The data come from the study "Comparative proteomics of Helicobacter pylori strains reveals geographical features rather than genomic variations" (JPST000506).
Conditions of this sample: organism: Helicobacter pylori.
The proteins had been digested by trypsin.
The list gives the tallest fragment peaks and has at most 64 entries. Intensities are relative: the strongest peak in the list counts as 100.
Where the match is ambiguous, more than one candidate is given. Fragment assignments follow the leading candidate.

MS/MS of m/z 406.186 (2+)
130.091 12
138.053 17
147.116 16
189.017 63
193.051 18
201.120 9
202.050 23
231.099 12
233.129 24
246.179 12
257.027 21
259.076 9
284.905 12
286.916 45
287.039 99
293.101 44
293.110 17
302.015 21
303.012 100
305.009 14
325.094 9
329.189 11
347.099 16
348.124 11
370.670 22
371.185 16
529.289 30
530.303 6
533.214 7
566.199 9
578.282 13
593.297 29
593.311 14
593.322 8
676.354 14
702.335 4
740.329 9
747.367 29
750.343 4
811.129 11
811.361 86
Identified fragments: 593.297 y5, 370.670 y6++, 246.179 y2, 740.329 y6, 566.199 b5
Likeliest peptide: AM[+15.9949]M[+15.9949]EAVK 90%
Mods: oxidation on M2 and oxidation on M3
Monoisotopic mass: 810.3616 Da
Share of listed intensity explained: 8%
Species: Helicobacter pylori
Measured neutral mass: 810.357 Da
Residues the ladder does not order: M3-A5, V6-K7